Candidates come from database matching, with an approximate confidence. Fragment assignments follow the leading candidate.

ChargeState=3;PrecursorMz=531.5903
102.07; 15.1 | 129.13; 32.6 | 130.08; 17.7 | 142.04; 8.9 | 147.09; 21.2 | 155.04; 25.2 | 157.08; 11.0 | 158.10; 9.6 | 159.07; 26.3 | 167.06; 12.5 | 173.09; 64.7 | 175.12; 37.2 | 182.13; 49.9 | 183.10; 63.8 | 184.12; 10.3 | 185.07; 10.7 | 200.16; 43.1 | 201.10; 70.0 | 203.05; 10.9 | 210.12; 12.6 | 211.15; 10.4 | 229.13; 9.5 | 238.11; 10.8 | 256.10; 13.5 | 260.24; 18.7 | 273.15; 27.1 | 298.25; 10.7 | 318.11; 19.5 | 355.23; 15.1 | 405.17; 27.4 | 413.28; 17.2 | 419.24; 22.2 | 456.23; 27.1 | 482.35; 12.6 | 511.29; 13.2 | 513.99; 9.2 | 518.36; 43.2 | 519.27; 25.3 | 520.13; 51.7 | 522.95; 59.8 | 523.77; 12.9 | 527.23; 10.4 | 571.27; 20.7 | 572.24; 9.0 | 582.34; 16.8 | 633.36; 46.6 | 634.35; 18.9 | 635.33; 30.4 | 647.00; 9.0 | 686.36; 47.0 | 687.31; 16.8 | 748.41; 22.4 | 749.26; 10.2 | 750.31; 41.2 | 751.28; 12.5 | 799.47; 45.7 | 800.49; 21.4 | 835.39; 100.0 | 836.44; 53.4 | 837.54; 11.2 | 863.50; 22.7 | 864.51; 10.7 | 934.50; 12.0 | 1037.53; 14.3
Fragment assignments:
m/z 157.08: y1-H2O or y2²⁺
m/z 159.07: imm W
m/z 175.12: y1
m/z 256.10: y4²⁺
m/z 273.15: a2
m/z 413.28: y7²⁺
m/z 511.29: y4
m/z 582.34: y5
m/z 635.33: b6-H2O
m/z 647.00: y12²⁺
m/z 1037.53: y9
Proposed sequence: NWPSAPDDKAQAHR
Conf.: confident
Modifications: none; Monoisotopic mass: 1591.7492 Da; Precursor error: -0.1 ppm; Source protein: PDZ and LIM domain protein 4 (Pdlim4, P70271); Protein's organism: Mus musculus; Order taken from the database: N1-W2, P3-A5, P6-D7, D8-K9, Q11-H13

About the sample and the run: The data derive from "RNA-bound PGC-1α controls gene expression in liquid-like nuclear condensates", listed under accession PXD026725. The biological material was derived from Mus musculus. enzyme=trypsin. Low-resolution MS/MS; allow 0.5 m/z on fragment masses.